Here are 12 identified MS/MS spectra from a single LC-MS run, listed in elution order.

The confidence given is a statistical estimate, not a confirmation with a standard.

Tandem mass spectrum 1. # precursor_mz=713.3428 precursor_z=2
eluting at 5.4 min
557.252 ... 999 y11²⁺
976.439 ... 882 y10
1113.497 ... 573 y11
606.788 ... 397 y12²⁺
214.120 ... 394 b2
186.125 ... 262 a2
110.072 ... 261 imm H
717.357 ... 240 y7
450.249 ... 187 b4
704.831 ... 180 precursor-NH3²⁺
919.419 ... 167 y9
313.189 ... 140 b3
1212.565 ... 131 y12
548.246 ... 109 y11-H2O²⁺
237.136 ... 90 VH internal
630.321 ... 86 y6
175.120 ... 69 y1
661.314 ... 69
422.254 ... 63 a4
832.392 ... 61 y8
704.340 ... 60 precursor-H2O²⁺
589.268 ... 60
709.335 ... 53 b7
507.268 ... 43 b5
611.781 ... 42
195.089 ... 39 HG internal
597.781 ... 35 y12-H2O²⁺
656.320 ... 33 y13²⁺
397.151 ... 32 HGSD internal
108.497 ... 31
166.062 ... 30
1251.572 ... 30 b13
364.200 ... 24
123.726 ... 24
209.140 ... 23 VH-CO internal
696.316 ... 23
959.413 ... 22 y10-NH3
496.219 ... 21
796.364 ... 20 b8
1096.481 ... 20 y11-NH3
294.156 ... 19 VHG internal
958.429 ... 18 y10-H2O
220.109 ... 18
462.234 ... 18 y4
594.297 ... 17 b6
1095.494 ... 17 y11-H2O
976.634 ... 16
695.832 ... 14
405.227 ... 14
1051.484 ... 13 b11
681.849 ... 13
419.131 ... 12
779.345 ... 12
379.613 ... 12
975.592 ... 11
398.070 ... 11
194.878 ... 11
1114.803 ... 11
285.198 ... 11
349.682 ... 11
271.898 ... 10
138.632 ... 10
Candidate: NVVHGSDSPASAER
Confidence in the match: 99%
Also possible: nothing close
Bonds covered: 11 of 13 | Residues whose order the peaks leave open: P9-A10, A12-E13

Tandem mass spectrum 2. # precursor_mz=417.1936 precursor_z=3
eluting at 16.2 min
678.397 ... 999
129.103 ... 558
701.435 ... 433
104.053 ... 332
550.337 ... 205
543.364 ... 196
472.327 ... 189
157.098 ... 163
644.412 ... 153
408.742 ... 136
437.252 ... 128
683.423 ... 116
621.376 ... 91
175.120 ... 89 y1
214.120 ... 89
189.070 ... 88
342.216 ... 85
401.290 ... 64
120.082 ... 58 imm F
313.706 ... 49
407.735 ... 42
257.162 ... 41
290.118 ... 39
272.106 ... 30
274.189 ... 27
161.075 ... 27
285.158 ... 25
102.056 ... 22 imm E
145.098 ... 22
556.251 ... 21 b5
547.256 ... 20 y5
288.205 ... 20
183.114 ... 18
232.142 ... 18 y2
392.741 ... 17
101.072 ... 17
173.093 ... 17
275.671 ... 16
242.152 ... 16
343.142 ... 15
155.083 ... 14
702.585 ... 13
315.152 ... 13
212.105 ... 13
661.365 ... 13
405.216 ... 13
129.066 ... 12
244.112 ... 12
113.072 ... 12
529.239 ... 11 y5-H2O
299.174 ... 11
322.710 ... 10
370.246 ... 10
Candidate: VHDFGFEGEGR
Confidence in the match: 90%
Also possible: nothing close
Bonds covered: 4 of 10 | Residues whose order the peaks leave open: V1-G5, E7-E9
Probable second peptide in the scan: MGTAALLR, 2+, precursor 416.74. Ions: b2 at 189.070; y2 at 288.205; b3 at 290.118; y3 at 401.290; y4 at 472.327; y5 at 543.364; y6 at 644.412; y7 at 701.435

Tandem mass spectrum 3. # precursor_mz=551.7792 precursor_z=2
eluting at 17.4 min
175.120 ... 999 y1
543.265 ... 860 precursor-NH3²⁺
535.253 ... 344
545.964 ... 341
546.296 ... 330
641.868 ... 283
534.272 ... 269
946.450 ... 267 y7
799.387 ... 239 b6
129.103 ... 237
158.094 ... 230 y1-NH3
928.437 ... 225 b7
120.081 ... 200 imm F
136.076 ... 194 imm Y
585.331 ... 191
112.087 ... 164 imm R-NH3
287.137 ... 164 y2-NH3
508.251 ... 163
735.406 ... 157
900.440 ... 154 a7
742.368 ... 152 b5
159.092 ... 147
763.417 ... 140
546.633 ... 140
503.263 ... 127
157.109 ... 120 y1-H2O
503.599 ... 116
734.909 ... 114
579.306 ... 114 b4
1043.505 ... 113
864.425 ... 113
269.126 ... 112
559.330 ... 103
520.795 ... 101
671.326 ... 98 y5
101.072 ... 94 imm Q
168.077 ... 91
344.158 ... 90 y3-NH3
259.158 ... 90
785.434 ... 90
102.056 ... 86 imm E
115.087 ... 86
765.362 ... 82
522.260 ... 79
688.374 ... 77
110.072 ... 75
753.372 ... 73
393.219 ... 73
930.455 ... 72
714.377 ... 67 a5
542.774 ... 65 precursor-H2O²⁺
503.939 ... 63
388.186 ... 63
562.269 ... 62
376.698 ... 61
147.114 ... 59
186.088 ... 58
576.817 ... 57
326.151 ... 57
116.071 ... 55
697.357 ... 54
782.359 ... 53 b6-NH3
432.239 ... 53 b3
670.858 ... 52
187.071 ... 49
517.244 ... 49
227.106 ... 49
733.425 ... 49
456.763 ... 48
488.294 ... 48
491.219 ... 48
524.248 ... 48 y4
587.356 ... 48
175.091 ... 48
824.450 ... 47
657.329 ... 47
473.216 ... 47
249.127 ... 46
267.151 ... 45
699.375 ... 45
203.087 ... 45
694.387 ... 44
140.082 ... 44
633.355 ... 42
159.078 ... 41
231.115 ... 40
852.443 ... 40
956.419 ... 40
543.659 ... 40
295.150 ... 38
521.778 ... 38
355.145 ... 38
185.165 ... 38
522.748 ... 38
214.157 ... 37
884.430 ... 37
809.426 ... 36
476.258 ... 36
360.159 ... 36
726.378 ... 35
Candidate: RFQFYGER
Confidence in the match: 99%
Also possible: nothing close
Bonds covered: 6 of 7 | Residues whose order the peaks leave open: F2-Q3
Probable second peptide in the scan: QGWLERVPEAANRK, 3+, precursor 551.97. Ions: y1 at 147.114; b2 at 186.088; y4 at 488.294; y5 at 559.330; y6 at 688.374; y7 at 785.434

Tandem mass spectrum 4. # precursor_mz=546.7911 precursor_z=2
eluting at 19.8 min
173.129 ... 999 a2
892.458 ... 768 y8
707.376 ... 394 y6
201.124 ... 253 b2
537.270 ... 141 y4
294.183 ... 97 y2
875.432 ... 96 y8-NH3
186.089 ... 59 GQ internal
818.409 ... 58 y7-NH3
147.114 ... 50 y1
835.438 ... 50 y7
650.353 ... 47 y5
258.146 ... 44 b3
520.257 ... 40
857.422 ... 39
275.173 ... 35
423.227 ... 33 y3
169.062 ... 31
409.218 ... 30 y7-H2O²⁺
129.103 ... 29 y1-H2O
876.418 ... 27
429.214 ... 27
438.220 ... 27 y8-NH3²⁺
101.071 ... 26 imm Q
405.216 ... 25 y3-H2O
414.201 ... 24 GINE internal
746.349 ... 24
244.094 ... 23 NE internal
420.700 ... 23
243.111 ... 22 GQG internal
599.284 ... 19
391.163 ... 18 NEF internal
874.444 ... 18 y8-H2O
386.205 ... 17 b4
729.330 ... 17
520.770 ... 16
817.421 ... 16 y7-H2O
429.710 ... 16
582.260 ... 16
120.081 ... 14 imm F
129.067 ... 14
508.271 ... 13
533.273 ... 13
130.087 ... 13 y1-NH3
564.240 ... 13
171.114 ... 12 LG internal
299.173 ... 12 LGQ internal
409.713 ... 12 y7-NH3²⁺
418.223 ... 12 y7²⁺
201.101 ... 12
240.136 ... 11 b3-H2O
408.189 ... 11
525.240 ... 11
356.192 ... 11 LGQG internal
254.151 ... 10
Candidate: SLGQGINEFK
Confidence in the match: 99%
Also possible: nothing close
Bonds covered: 8 of 9 | Residues whose order the peaks leave open: S1-L2

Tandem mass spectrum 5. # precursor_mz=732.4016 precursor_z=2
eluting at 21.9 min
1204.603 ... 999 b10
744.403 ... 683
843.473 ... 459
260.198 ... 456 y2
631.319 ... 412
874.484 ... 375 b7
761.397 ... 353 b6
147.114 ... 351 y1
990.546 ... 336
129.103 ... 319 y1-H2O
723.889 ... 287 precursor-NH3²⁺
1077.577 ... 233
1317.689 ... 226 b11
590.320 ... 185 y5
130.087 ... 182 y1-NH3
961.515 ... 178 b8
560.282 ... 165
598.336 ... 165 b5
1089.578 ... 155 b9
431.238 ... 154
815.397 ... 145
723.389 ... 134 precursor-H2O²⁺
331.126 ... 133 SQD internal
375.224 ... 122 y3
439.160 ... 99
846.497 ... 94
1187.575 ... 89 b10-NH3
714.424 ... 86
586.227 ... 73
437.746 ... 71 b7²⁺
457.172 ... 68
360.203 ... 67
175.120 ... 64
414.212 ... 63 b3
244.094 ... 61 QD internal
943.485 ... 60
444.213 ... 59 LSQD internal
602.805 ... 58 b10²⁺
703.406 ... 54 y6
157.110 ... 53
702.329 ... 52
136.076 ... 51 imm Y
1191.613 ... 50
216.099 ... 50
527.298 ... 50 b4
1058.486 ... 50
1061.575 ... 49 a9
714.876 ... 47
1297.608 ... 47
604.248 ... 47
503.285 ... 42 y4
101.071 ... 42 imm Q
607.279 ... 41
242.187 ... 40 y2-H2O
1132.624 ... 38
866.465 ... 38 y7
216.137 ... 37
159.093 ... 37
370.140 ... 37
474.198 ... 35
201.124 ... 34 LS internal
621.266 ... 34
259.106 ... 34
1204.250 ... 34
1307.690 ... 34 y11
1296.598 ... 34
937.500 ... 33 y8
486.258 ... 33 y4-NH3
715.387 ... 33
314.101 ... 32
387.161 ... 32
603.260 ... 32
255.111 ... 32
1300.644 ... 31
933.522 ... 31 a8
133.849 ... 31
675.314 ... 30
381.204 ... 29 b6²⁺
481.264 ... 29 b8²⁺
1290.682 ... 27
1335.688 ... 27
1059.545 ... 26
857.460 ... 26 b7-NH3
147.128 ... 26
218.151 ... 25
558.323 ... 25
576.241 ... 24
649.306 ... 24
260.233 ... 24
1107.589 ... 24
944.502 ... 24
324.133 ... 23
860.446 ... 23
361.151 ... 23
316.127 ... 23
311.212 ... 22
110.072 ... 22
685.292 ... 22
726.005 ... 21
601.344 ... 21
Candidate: RQELAYLSQDLK
Confidence in the match: 99%
Also possible: nothing close
Bonds covered: 10 of 11 | Residues whose order the peaks leave open: Q2-E3
Probable second peptide in the scan: AGSGNSFVLAEAGAGR, 2+, precursor 732.37. Ions: y1 at 175.120; b3 at 216.099; y4 at 360.203; y5 at 431.238; b6 at 474.198; y6 at 560.282; b7 at 621.266; y7 at 631.319; y8 at 744.403; y9 at 843.473; y10 at 990.546; y11 at 1077.577; y12 at 1191.613

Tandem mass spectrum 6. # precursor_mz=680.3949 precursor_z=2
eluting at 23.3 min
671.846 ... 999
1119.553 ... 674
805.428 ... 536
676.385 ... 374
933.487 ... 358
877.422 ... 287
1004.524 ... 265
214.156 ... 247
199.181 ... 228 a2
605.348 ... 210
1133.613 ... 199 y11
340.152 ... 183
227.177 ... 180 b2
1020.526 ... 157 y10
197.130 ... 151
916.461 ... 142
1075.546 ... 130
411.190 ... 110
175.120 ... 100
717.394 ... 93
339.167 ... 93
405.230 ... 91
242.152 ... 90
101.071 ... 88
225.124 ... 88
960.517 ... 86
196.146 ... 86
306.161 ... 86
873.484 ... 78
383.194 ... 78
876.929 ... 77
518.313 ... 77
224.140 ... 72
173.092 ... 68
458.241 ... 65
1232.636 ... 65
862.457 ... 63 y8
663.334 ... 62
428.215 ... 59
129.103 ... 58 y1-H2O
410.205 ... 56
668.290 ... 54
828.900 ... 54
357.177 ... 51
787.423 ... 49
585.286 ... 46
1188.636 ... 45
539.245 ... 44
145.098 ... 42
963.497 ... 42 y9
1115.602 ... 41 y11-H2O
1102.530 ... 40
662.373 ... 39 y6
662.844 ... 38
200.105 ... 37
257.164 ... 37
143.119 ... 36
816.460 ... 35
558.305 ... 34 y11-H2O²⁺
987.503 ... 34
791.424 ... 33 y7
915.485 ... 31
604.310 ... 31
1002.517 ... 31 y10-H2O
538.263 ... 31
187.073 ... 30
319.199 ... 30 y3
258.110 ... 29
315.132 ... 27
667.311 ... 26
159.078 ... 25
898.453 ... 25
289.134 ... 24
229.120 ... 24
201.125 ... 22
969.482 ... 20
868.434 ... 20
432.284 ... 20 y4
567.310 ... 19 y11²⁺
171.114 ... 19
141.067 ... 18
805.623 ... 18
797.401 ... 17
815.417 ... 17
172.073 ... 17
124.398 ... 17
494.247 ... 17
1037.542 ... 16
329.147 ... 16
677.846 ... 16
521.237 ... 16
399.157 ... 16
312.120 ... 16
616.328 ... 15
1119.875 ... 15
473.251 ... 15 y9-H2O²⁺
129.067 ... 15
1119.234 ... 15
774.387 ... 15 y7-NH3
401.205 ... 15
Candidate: IILGTAETEIATK
Confidence in the match: 90%
Also possible: nothing close
Bonds covered: 8 of 12 | Residues whose order the peaks leave open: T8-E9, A11-K13
Probable second peptide in the scan: QLDAQEASLVMR, 2+, precursor 680.85. Ions: y1 at 175.120; b2 at 242.152; y2 at 306.161; b3 at 357.177; y3 at 405.230; b4 at 428.215; y4 at 518.313; y5 at 605.348; y6 at 676.385; y7 at 805.428; y8 at 933.487; y9 at 1004.524; y10 at 1119.553; y11 at 1232.636

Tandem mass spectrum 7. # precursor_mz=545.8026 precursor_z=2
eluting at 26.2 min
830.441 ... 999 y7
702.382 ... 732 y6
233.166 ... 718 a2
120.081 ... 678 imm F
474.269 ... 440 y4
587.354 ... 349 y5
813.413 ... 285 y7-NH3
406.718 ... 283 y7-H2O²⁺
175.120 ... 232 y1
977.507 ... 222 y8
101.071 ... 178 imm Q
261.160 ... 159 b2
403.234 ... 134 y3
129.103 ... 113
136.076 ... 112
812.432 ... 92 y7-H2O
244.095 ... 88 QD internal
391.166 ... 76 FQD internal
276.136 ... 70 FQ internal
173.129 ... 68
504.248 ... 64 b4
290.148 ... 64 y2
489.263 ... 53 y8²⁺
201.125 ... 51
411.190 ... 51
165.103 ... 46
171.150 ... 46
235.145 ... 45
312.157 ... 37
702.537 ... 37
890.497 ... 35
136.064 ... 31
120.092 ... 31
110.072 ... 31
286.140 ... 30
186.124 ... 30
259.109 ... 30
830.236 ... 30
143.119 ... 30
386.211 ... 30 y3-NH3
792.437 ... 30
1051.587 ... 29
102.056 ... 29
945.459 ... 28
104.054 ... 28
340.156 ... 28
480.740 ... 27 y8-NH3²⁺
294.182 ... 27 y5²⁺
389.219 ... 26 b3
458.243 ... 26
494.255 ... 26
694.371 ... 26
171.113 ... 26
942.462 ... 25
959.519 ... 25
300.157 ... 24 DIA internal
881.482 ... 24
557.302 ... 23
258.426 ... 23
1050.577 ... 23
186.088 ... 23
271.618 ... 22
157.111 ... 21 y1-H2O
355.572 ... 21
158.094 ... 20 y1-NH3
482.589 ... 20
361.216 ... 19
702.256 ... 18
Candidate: LFQDIALDR
Confidence in the match: 99%
Also possible: nothing close
Bonds covered: 8 of 8 | Residues whose order the peaks leave open: none

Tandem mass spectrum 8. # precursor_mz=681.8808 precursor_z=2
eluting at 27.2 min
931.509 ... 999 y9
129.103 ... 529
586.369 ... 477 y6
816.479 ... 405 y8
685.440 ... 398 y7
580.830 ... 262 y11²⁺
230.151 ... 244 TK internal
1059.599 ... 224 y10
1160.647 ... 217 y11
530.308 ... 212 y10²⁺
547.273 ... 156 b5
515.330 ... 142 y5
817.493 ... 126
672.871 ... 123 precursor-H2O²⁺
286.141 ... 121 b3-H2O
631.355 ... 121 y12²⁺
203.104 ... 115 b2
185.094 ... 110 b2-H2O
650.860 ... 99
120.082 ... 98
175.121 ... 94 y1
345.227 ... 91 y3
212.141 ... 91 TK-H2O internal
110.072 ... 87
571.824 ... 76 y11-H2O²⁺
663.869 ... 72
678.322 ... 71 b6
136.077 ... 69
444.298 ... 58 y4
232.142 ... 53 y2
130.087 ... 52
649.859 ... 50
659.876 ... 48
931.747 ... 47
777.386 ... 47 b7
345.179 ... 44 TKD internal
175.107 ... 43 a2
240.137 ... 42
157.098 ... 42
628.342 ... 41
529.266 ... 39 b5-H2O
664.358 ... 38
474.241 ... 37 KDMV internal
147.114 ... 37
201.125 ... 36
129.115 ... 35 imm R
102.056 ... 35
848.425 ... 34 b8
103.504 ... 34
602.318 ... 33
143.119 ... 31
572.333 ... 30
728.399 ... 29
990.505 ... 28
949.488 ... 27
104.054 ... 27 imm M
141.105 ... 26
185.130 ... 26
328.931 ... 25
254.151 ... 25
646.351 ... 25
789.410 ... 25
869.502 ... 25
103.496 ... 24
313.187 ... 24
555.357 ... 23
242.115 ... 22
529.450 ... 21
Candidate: TTTKDMVAAVLGR
Confidence in the match: 99%
Also possible: nothing close
Bonds covered: 12 of 12 | Residues whose order the peaks leave open: none

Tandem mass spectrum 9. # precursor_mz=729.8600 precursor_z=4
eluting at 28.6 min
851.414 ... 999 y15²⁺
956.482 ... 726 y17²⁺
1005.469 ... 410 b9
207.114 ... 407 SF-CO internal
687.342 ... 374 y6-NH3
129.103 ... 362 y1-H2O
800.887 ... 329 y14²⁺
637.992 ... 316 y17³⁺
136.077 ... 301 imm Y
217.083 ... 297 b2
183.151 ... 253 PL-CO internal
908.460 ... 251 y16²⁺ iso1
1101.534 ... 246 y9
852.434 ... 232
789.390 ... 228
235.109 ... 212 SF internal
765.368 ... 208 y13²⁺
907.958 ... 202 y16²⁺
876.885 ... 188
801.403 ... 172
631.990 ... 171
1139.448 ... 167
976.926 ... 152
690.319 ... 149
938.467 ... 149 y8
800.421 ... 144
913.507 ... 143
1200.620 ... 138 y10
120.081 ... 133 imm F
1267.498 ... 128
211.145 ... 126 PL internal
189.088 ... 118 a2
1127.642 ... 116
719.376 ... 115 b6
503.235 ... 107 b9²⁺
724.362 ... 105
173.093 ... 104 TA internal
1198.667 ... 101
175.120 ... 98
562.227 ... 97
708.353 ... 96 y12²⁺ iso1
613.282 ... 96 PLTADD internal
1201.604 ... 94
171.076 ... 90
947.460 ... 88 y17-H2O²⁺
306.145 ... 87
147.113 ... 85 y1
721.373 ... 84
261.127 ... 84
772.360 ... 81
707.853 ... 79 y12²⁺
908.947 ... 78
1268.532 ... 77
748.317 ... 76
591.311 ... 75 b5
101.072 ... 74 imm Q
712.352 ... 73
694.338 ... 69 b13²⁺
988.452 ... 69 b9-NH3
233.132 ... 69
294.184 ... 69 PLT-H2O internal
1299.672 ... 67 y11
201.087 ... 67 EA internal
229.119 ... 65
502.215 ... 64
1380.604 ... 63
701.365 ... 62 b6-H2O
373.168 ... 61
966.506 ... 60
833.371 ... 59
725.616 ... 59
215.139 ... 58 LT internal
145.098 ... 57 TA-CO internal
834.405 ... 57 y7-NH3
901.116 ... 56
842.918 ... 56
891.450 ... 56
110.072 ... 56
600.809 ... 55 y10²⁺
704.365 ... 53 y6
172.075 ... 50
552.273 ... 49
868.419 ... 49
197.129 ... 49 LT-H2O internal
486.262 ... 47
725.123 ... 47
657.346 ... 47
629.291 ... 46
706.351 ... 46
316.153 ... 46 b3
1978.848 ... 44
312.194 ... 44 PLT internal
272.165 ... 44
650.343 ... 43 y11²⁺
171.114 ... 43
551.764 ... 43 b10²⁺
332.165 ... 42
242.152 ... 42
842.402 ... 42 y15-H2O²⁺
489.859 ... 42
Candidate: TDVKFQNGDPLTADDVVYSFNREASK
Confidence in the match: 99%
Also possible: nothing close
Bonds covered: 16 of 25 | Residues whose order the peaks leave open: T1-D2, K4-F5, N7-D9, S19-F20, N21-S25

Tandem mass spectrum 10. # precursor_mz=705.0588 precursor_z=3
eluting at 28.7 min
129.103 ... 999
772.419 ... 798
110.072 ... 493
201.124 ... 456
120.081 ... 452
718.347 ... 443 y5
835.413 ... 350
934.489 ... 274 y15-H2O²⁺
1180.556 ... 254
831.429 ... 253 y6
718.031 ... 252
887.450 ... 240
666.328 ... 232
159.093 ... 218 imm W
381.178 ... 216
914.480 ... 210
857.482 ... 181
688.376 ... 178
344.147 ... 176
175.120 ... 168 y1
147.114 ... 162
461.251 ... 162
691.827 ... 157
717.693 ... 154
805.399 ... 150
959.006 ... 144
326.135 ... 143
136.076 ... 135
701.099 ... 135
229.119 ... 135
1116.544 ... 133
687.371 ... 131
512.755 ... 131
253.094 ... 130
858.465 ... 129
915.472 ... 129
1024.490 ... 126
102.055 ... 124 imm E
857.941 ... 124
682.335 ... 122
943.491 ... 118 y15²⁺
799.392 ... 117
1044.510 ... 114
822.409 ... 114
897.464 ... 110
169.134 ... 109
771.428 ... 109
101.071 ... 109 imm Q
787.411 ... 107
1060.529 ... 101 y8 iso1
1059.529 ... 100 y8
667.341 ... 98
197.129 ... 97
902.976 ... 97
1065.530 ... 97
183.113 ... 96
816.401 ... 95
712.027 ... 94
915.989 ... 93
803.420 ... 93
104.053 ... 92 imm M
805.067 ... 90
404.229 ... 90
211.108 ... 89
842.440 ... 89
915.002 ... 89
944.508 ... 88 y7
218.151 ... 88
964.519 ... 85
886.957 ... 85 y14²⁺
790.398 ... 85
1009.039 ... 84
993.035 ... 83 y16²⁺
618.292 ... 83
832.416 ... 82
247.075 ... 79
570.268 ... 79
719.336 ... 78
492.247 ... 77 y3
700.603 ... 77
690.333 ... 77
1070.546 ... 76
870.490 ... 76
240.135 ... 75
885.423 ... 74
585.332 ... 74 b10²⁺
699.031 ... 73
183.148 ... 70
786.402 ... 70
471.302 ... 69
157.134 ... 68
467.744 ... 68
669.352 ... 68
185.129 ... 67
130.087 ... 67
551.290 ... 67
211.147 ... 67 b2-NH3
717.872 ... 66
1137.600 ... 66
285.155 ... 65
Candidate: KVLIQEQSKDILPEWMR
Confidence in the match: 90%
Also possible: nothing close
Bonds covered: 9 of 16 | Residues whose order the peaks leave open: I4-K9, P13-E14, W15-M16
Probable second peptide in the scan: EVDM[Oxidation]VMNLGWAK, 2+, precursor 704.84. Ions: y1 at 147.114; y2 at 218.151; b2 at 229.119; b3 at 344.147; y3 at 404.229; y4 at 461.251; y9 at 1065.530; y10 at 1180.556

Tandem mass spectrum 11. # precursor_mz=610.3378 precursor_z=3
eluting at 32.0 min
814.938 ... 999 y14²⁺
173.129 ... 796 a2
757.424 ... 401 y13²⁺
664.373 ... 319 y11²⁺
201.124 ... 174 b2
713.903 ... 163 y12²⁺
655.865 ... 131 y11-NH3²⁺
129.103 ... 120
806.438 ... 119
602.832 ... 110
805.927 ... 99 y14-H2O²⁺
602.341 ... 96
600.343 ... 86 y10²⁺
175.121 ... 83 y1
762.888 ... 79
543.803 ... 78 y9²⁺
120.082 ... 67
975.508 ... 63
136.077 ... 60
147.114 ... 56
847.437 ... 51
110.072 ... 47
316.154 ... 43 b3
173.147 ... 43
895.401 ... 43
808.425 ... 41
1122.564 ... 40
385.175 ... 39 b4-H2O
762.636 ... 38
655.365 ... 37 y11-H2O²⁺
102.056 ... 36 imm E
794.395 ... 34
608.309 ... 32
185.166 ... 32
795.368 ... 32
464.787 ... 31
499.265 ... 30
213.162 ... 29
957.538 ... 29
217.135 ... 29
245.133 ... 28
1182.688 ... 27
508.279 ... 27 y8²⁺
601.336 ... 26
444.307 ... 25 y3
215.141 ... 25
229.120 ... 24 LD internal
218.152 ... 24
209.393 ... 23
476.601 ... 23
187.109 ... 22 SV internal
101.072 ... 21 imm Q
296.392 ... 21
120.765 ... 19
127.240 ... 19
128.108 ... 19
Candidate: SLDSVQLAELAEEIRR
Confidence in the match: 99%
Also possible: nothing close
Bonds covered: 9 of 15 | Residues whose order the peaks leave open: S1-L2, E9-E13, I14-R15

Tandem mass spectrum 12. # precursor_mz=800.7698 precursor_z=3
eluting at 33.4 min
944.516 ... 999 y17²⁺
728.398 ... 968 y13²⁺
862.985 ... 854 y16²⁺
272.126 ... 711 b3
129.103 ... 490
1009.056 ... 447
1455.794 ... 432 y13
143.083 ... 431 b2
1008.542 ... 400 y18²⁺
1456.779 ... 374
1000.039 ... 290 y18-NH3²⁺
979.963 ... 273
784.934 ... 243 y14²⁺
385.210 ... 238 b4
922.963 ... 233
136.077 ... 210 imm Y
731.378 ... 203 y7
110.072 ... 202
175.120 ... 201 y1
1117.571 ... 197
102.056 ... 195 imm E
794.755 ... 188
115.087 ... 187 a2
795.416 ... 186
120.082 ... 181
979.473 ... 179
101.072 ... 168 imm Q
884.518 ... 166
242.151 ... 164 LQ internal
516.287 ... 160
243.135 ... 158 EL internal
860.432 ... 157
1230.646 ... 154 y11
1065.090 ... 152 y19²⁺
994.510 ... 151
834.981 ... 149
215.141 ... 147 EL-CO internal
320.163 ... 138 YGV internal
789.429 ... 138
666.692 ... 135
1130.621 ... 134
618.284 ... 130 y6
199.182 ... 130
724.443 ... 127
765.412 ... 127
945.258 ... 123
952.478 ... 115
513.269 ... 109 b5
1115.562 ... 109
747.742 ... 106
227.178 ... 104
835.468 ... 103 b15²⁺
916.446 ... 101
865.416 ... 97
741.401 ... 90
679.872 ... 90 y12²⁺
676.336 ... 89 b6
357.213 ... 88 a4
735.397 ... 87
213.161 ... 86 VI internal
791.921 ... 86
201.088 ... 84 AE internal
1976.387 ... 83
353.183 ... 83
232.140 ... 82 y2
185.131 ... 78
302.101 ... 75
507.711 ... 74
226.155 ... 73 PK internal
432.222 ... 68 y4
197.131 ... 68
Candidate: AAELQYGVIPKLEKELGEAEGR
Confidence in the match: 99%
Also possible: nothing close
Bonds covered: 14 of 21 | Residues whose order the peaks leave open: G7-V8, L12-E15, G17-E18, A19-E20

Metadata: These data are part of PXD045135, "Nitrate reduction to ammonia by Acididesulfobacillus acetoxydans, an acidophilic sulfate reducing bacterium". Sample species: Acididesulfobacillus acetoxydans. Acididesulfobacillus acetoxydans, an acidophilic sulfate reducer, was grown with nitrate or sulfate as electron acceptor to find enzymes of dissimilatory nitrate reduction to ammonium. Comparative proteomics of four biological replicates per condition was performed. The digesting enzyme was trypsin. MS/MS on Orbitrap Exploris 480, fragmentation by HCD.